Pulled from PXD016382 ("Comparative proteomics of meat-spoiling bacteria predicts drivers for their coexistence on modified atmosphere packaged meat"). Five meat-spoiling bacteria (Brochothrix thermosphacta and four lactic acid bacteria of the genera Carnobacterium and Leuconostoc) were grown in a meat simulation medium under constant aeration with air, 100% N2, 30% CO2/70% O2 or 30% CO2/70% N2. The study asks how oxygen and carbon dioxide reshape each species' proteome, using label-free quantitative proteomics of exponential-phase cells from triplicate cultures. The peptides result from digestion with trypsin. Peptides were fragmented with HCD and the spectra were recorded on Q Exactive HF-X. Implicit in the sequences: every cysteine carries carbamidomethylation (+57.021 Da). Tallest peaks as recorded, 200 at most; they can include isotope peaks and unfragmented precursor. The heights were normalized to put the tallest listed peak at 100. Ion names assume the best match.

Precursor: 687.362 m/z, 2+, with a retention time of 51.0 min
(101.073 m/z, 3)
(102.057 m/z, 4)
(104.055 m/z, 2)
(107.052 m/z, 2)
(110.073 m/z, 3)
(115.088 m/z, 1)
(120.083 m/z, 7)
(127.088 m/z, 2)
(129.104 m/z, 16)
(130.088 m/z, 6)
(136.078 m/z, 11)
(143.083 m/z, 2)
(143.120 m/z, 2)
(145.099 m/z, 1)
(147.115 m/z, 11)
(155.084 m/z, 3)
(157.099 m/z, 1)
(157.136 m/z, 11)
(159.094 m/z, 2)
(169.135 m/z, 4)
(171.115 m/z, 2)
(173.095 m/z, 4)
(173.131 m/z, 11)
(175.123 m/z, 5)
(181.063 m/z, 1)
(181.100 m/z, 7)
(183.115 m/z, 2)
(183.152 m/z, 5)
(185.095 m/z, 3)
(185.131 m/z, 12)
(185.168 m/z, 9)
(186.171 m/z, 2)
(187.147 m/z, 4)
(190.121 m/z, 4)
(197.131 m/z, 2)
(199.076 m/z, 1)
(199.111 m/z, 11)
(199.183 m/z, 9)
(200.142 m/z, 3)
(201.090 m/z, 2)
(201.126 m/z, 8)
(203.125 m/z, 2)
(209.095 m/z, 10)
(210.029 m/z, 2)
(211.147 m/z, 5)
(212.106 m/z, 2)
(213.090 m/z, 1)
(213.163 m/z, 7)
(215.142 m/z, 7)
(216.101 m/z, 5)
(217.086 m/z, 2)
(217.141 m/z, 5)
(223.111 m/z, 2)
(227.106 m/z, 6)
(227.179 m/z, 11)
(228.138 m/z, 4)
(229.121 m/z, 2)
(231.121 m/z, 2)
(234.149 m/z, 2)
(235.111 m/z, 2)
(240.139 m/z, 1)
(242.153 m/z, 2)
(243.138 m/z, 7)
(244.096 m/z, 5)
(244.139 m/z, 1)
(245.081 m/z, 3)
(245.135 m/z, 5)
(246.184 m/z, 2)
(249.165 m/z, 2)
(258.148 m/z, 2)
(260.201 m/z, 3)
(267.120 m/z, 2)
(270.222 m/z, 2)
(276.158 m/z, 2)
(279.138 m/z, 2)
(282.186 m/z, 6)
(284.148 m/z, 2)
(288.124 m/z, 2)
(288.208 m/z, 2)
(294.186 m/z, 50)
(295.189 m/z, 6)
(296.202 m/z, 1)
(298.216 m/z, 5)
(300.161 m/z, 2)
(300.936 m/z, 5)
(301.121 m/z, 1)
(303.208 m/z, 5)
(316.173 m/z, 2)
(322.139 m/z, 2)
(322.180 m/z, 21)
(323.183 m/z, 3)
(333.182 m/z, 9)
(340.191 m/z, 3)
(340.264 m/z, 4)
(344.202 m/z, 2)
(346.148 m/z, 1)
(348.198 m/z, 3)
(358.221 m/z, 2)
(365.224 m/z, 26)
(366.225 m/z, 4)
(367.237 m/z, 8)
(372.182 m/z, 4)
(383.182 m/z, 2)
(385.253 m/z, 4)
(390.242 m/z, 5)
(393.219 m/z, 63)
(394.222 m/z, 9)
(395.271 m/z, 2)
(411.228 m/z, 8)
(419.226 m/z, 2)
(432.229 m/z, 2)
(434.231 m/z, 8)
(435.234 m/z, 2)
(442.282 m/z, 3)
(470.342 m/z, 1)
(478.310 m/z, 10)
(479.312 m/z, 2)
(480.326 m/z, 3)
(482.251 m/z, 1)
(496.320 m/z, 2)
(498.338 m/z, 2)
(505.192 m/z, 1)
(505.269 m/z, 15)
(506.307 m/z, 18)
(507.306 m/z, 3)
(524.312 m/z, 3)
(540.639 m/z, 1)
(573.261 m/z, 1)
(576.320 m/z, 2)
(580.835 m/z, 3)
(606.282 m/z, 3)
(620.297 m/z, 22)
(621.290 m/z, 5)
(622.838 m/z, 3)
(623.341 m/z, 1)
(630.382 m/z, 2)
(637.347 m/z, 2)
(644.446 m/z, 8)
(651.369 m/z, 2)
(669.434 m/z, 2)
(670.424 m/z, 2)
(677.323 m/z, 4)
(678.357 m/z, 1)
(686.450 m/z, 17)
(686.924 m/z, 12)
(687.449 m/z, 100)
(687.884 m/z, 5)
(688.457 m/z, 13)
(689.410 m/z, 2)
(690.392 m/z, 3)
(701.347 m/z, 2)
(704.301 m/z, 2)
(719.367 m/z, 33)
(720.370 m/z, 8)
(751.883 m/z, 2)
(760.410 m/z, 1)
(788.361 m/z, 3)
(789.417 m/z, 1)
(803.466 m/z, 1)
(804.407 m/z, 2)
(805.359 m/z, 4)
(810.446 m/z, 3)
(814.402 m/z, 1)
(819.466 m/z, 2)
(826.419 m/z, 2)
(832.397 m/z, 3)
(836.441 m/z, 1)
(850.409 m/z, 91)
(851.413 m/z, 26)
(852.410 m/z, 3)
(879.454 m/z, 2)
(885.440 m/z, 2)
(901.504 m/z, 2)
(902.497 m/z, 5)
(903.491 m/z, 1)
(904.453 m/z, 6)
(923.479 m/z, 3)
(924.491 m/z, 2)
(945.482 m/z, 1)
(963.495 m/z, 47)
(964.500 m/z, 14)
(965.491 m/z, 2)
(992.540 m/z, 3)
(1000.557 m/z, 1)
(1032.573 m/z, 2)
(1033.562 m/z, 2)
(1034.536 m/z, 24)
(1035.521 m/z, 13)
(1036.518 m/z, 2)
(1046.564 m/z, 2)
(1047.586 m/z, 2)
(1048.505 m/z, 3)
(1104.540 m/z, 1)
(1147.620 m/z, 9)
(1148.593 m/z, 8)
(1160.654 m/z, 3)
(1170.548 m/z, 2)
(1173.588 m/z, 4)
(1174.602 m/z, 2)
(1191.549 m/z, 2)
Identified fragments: y1 +K = 147.115 | y2 +E = 276.158 | y3 +G = 333.182 | y4 +T = 434.231 | y5 +A = 505.269 | y6 +D = 620.297 | y7 +V = 719.367 | y8 +M = 850.409 | y9 +I = 963.495 | y9²⁺ = 482.251 | y10 +A = 1034.536 | y11 +L = 1147.620 | y12²⁺ +P = 622.838 | b2 +EP = 227.106 | b3 +L = 340.191 | b4 +A = 411.228 | b5 +I = 524.312 | y1-H2O = 129.104 | y1-NH3 = 130.088 | y2-H2O = 258.148 | y8-H2O = 832.397 | y9-H2O = 945.482 | b2-H2O = 209.095 | b3-H2O = 322.180 | b4-H2O = 393.219 | b5-H2O = 506.307 | b6-H2O = 637.347 | a1 = 102.057 | a2 = 199.111 | a5 = 496.320 | parent-H2O²⁺ = 678.357 | int(AT-CO) = 145.099 | int(AT-H2O) = 155.084 | int(LA-CO) = 157.136 | int(AT) = 173.095 | int(PL-CO) = 183.152 | int(LA) = 185.131 | int(MV-CO) = 203.125 | int(PL) = 211.147 | int(IM-CO) = 217.141 | int(MV) = 231.121 | int(IM) = 245.135 | int(PLA) = 282.186 | int(DAT) = 288.124 | int(LAI) = 298.216 | int(AIM) = 316.173 | int(MVD) = 346.148 | int(PLAI) = 395.271 | M immonium = 104.055 | b3-H2O 13C = 323.183 | b4-H2O 13C = 394.222 | y4 13C = 435.234 | b5-H2O 13C = 507.306 | y12²⁺ 13C = 623.341 | y7 13C = 720.370 | y8 13C = 851.413 | y8 13C2 = 852.410 | y9 13C = 964.500
Best hit: EPLAIMVDATGEK, 0.99
Molecular formula: C59H100N14O21S | Theoretical neutral mass: 1372.6908 Da | Explained intensity: 48% | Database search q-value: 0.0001 | Measured neutral mass: 1372.709 Da | Residues the ladder does not order: none